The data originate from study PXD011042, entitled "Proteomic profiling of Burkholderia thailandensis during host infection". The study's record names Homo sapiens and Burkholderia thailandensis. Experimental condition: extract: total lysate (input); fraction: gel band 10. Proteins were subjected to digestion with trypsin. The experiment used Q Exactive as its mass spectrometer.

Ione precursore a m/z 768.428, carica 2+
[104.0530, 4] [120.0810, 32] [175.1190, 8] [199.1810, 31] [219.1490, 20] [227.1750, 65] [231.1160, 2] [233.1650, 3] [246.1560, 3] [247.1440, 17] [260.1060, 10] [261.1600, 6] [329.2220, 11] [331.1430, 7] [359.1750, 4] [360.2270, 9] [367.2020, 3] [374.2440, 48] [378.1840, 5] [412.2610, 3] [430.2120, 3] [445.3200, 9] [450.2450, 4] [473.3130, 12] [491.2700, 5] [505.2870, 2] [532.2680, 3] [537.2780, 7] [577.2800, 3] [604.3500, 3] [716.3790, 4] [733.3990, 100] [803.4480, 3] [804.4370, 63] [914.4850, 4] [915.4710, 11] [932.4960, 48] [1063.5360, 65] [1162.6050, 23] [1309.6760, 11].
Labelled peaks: {"175.1190": "y1", "246.1560": "y2", "450.2450": "y4", "537.2780": "y5", "733.3990": "y7", "367.2020": "y7^2+", "804.4370": "y8", "932.4960": "y9", "1063.5360": "y10", "532.2680": "y10^2+", "1162.6050": "y11", "1309.6760": "y12", "227.1750": "b2", "374.2440": "b3", "473.3130": "b4", "604.3500": "b5", "803.4480": "b7", "716.3790": "y7-NH3", "914.4850": "y9-H2O", "915.4710": "y9-NH3", "199.1810": "a2", "445.3200": "a4", "219.1490": "int. FV-CO", "231.1160": "int. VM", "233.1650": "int. LF-CO", "247.1440": "int. FV", "260.1060": "int. MQ", "261.1600": "int. LF", "331.1430": "int. MQA", "359.1750": "int. VMQ", "360.2270": "int. LFV", "378.1840": "int. FVM", "430.2120": "int. VMQA", "491.2700": "int. LFVM", "104.0530": "imm. M", "120.0810": "imm. F"}
Best candidate: LLFVMQAPVSGFAR
Conf.: 0.99
Could also be: none
PTMs: none; Elemental formula: C72H114N18O17S; Explained intensity: 97%; Cleavages seen: 10 of 13; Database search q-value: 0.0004; Order not shown by the fragments: P8-V9, G11-F12